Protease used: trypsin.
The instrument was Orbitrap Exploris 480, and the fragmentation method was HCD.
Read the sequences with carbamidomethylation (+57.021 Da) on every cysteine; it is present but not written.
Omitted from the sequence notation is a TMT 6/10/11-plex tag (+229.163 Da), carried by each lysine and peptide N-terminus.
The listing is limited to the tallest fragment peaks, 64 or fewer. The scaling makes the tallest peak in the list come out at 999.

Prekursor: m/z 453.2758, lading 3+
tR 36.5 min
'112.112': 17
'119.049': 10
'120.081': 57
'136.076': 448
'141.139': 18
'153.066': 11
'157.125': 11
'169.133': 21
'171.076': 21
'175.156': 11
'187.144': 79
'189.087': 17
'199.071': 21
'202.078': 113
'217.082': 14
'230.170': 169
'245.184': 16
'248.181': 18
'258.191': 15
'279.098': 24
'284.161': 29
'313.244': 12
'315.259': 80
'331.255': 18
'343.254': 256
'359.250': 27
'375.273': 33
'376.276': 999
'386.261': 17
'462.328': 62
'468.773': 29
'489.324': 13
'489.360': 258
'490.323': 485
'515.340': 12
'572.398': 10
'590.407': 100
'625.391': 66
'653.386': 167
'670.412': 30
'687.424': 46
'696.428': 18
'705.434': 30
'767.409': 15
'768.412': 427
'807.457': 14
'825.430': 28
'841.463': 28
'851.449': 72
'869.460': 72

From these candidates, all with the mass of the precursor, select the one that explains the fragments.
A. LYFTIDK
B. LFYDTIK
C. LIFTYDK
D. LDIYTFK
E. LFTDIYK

Which one? B, LFYDTIK. Matched b and y ions by option: 4 for A, 10 for B, 2 for C, 2 for D and 3 for E.

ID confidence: confident, 98%
What each peak is: 120.081 F immonium | 136.076 Y immonium | 189.087 int. DT-28 | 199.071 int. DT-18 | 217.082 int. DT | 230.170 whole tag | 245.184 y2^2 | 279.098 int. YD | 315.259 a1 | 343.254 b1 | 359.250 y1-17 | 376.276 y1 | 462.328 a2 | 489.360 y2 | 490.323 b2 | 572.398 y3-18 | 590.407 y3 | 625.391 a3 | 653.386 b3 | 687.424 y4-18 | 705.434 y4 | 768.412 b4 | 841.463 a5 | 851.449 b5-18 | 869.460 b5